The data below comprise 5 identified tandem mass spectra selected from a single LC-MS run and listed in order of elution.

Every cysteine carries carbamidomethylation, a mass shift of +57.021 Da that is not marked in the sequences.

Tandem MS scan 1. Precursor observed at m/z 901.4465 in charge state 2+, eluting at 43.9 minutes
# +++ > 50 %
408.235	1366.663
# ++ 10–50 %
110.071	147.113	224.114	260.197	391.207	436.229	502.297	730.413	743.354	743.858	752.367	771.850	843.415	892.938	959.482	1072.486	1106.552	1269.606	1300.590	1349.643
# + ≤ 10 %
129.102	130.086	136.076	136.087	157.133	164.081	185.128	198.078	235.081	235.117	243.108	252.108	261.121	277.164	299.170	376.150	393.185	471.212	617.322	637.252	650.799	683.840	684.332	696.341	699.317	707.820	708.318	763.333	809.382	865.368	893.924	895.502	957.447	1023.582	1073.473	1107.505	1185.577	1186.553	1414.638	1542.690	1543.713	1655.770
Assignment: ALNHPYFNDLDNQIK
Estimated confidence: very strong
Elemental formula: C81H120N22O25; Explained intensity: 83%; From protein: Cyclin-dependent kinase 1 (CDK1, P06493)
Fragment assignments: Imm-H = 110.071, y1-H2O = 129.102, y1-NH3 = 130.086, Imm-Y = 136.076, y1 = 147.113, a2 = 157.133, b2 = 185.128, internal-NH-CO = 224.114, internal-HP = 235.117, internal-NQ = 243.108, internal-NH = 252.108, y2 = 260.197, internal-PY = 261.121, b3 = 299.170, a4 = 408.235, b4 = 436.229, y4 = 502.297, y5 = 617.322, b11++ = 650.799, y11++ = 683.840, b6 = 696.341, b12-NH3++ = 699.317, b12++ = 707.820, b12++ isotope = 708.318, y6 = 730.413, y12-H2O++ = 743.354, y12-NH3++ = 743.858, y12++ = 752.367, b13-NH3++ = 763.333, b13++ = 771.850, y13++ = 809.382, b7 = 843.415, parent-NH3++ = 892.938, b8 = 957.447, y8 = 959.482, b9 = 1072.486, y9 = 1106.552, b10 = 1185.577, y10 = 1269.606, b11 = 1300.590, y11-NH3 = 1349.643, y11 = 1366.663, b12 = 1414.638, b13 = 1542.690, b14 = 1655.770

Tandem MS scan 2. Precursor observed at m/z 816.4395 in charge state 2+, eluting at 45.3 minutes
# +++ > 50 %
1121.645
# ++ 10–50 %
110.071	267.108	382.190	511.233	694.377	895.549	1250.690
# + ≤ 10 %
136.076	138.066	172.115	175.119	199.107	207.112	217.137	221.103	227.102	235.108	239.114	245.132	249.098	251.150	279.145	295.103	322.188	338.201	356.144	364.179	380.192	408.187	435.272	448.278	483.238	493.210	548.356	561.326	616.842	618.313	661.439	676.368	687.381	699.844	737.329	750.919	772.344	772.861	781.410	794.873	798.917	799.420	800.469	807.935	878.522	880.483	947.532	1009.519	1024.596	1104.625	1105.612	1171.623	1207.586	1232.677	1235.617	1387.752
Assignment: MIHEPEPHILLFR
Estimated confidence: very strong
Elemental formula: C76H118N20O18S; Explained intensity: 84%
Fragment assignments: Imm-H = 110.071, y1 = 175.119, internal-EP-CO = 199.107, a2 = 217.137, internal-EP = 227.102, internal-HE-CO = 239.114, b2 = 245.132, internal-HE-H2O = 249.098, internal-IH = 251.150, internal-HE = 267.108, y2 = 322.188, internal-EPE = 356.144, b3-H2O = 364.179, internal-IHE = 380.192, b3 = 382.190, y3 = 435.272, y7++ = 448.278, a4 = 483.238, b4 = 511.233, y4 = 548.356, y9++ = 561.326, y10-H2O++ = 616.842, y5 = 661.439, internal-PEPHIL = 687.381, y11++ = 694.377, b6 = 737.329, y12++ = 750.919, y7-NH3 = 878.522, y7 = 895.549, y8 = 1024.596, y9-NH3 = 1104.625, y9 = 1121.645, y10-H2O = 1232.677, y10 = 1250.690, y11 = 1387.752

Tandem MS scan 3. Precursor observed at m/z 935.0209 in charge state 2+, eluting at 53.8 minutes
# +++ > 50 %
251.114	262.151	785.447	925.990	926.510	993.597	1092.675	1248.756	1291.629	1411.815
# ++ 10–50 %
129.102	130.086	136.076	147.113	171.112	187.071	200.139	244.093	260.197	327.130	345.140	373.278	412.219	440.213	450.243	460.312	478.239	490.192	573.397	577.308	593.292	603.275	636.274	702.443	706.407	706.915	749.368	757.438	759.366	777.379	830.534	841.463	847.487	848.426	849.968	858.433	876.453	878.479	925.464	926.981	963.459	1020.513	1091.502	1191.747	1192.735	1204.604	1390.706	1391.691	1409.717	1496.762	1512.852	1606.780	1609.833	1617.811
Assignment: IGEGTYGVVYKARNKLT
Estimated confidence: strong
Elemental formula: C84H137N23O25; Explained intensity: 44%; From protein: Cyclin-dependent kinase 2 (CDK2, P24941)
Fragment assignments: Imm-Y = 136.076, b2 = 171.112, internal-GEG = 244.093, internal-GEGT = 345.140, b5-H2O = 440.213, b6-H2O = 603.275, y6 = 702.443, y12++ = 706.407, y12++ isotope = 706.915, b8-H2O = 759.366, b8 = 777.379, y14++ = 785.447, y7 = 830.534, y15-NH3++ = 841.463, y15++ = 849.968, b9-H2O = 858.433, b9 = 876.453, y16++ = 878.479, parent-NH3++ = 926.510, y8 = 993.597, y9 = 1092.675, y10 = 1191.747, y11 = 1248.756, y12 = 1411.815, y13 = 1512.852

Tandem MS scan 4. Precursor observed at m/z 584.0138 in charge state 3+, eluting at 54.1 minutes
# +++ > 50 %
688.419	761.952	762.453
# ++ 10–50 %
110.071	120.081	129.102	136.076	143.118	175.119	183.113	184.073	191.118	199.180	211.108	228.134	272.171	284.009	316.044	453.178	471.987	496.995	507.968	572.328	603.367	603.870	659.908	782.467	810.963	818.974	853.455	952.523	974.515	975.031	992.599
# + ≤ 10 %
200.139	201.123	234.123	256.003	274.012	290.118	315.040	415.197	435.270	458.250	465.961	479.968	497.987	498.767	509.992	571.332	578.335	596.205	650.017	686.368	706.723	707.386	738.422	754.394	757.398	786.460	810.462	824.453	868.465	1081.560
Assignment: LNFGLGRPLPLHFLR
Estimated confidence: very strong
Elemental formula: C84H132N24O17; Explained intensity: 57%; From protein: G2/mitotic-specific cyclin-B1 (CCNB1, P14635)
Fragment assignments: Imm-H = 110.071, Imm-F = 120.081, y1 = 175.119, a2 = 200.139, b2-NH3 = 211.108, b2 = 228.134, b4-NH3 = 415.197, y3 = 435.270, y4 = 572.328, parent-NH3+++ = 578.335, y10++ = 603.367, y10++ isotope = 603.870, y11++ = 659.908, y12++ = 688.419, y13++ = 761.952, y13++ isotope = 762.453, y6 = 782.467, y14-NH3++ = 810.462, y14-NH3++ isotope = 810.963, y14++ = 818.974, y8 = 992.599

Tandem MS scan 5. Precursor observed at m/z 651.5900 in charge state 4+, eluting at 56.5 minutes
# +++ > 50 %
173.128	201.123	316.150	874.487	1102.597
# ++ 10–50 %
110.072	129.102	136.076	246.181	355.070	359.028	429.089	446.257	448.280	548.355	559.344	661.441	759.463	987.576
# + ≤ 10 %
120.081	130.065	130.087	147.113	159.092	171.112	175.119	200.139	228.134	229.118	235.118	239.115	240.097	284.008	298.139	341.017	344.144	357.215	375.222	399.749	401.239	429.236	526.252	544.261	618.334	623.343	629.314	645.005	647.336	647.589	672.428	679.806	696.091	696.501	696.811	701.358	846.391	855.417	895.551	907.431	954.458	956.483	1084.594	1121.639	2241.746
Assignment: [+43.0058]-TNVILSMDNNRSLDLDSIIAEVK
Estimated confidence: very strong
Elemental formula: C109H187N31O40S; Explained intensity: 49%; From protein: Keratin, type II cytoskeletal 1 (KRT1, P04264)
Fragment assignments: y1-H2O = 129.102, y1-NH3 = 130.087, y1 = 147.113, y2 = 246.181, internal-SLD-H2O = 298.139, internal-SLD = 316.150, internal-DLD = 344.144, y3-H2O = 357.215, y3 = 375.222, y4-NH3 = 429.236, y4 = 446.257, y5 = 559.344, parent-NH3++++ = 647.336, parent-NH3++++ isotope = 647.589, y6 = 672.428, y7 = 759.463, y8 = 874.487, y9 = 987.576, y10-H2O = 1084.594, y10 = 1102.597

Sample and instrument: The sample under study is from Homo sapiens. Fragmentation was carried out by HCD.